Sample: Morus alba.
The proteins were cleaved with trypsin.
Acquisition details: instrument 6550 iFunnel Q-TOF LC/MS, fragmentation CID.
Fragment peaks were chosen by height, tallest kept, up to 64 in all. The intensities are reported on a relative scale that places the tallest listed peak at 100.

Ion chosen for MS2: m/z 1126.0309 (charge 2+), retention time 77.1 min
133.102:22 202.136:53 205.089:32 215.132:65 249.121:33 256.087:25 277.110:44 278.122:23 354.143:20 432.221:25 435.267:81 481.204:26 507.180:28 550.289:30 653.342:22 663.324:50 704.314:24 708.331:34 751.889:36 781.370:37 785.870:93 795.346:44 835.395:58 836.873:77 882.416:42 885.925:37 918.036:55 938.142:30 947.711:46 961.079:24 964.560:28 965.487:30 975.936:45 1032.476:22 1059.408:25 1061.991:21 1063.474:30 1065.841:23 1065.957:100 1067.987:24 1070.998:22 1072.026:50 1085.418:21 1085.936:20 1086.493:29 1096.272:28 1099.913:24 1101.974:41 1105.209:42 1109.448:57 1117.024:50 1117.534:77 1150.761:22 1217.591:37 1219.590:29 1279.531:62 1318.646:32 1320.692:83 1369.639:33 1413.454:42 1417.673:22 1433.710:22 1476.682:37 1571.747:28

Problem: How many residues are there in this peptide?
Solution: Residue count: 19.

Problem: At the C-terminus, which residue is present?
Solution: R, that is, arginine.

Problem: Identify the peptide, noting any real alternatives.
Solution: GFFEVTHDVSHLTC[+57.0215]ADFLR (prob. 0.99)

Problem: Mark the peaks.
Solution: 435.27 y_3, 481.20 b_4, 550.29 y_4, 663.32 b_6-H2O, 708.33 y_12-H2O 2+, 781.37 y_6, 785.87 y_13 2+, 882.42 y_7, 885.93 y_15 2+, 1032.48 b_9, 1117.02 p-H2O 2+, 1117.53 p-NH3 2+, 1219.59 y_10, 1318.65 y_11, 1369.64 b_12, 1433.71 y_12